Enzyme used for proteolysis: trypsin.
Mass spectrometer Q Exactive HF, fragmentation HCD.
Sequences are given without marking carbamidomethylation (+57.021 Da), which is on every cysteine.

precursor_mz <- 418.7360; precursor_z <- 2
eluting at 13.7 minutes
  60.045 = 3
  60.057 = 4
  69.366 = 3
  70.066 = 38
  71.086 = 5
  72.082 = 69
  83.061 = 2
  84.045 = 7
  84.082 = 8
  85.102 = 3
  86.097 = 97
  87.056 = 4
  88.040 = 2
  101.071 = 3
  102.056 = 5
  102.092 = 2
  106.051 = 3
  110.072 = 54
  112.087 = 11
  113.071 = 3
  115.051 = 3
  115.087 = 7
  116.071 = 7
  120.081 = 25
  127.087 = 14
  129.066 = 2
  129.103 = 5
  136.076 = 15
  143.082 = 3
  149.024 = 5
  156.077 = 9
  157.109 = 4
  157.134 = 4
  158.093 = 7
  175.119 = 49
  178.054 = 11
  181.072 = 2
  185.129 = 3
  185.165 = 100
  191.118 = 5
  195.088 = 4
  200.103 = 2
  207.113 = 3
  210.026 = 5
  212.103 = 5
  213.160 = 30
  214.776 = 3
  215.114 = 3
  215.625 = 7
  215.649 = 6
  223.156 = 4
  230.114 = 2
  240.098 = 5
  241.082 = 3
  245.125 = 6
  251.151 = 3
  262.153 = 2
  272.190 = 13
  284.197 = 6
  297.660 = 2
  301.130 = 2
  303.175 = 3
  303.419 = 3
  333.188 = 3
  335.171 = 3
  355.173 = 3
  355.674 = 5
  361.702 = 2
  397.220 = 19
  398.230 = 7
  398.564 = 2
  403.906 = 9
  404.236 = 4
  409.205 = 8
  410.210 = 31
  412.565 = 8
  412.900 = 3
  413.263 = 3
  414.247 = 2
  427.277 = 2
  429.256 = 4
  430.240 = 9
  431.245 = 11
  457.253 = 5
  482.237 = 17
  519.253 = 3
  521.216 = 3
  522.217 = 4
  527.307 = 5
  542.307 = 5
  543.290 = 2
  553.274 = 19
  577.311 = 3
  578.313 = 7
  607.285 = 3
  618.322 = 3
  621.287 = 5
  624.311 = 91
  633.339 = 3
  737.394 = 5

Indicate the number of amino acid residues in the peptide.
A total of 8 residues.

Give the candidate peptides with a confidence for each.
{"VIAAGYSR": "near certain"}

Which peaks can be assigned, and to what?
{"60.05": "imm(S)", "72.08": "imm(V)", "86.10": "imm(L/I)", "101.07": "internal AG-CO", "112.09": "imm(R-NH3)", "115.09": "internal AA-CO", "129.07": "internal AG", "136.08": "imm(Y)", "143.08": "internal AA", "157.11": "y1-H2O", "157.13": "internal IA-CO", "158.09": "y1-NH3", "175.12": "y1", "185.13": "internal IA", "185.17": "a2", "200.10": "internal AAG", "213.16": "b2", "245.13": "y2-NH3", "262.15": "y2", "284.20": "b3", "482.24": "y4", "553.27": "y5", "607.29": "y6-NH3", "624.31": "y6", "737.39": "y7"}

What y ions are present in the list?
y1, y2, y4, y5, y6 and y7.